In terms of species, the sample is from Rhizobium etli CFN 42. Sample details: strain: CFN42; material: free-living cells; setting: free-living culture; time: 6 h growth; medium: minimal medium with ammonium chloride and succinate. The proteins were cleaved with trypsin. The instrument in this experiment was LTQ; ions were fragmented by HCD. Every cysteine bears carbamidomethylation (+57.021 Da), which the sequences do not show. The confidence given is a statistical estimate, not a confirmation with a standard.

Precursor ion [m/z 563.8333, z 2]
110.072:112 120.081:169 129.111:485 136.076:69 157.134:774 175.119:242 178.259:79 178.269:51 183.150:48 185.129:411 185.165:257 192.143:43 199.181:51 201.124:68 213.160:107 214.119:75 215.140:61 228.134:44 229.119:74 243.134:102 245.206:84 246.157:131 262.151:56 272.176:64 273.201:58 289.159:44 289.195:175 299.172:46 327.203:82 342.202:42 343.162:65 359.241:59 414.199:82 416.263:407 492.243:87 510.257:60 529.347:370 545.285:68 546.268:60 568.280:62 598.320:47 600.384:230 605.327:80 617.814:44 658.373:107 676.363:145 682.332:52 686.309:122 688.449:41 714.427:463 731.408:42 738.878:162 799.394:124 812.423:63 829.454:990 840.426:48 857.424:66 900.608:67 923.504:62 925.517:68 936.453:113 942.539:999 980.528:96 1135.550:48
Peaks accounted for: 175.119: y1, 246.157: y2, 359.241: y3, 416.263: y4, 529.347: y5, 600.384: y6, 714.427: y7, 829.454: y8, 942.539: y9, 185.129: b2, 598.320: b6, 812.423: y8-NH3, 925.517: y9-NH3, 510.257: b5-NH3, 157.134: a2, 201.124: internal ID-CO, 229.119: internal ID, 299.172: internal NAI, 342.202: internal IID, 343.162: internal IDN, 414.199: internal IDNA
First choice: AIIDNAIGLAR
Probability: 99%
Mods: none
Molecular formula: C49H87N15O15
Mass error: +1.3 ppm
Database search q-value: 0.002
From protein: Universal stress UspA protein (RHE_PD00016, Q8KKU4)
Specificity: one end was not made by the enzyme
Stretches of unproven order: A1-I2